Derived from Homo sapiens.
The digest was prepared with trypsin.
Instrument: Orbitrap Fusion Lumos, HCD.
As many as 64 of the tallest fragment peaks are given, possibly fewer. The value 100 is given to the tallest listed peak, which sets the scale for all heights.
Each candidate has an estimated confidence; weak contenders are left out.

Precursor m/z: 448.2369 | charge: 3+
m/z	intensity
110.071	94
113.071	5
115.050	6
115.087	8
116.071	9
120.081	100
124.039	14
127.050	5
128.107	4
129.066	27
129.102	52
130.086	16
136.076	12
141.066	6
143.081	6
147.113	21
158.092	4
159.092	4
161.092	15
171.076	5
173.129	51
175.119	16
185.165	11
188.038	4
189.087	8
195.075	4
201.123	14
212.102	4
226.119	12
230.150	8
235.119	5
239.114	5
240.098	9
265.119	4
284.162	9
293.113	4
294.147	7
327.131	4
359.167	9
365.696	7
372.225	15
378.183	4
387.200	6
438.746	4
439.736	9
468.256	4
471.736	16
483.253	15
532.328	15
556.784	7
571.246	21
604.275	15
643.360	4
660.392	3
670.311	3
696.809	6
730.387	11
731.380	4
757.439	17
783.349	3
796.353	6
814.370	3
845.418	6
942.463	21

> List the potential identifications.
TSLVPDSRDPQK, 99%

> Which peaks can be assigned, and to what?
y1 147.113, y3 372.225, y5 643.360, y6 730.387, y6²⁺ 365.696, y7 845.418, y8 942.463, y8²⁺ 471.736, b2 189.087, y1-H2O 129.102, y1-NH3 130.086, b2-H2O 171.076, b3-H2O 284.162, a2 161.092

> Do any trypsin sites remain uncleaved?
1 left uncut: after R8.

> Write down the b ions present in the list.
b2.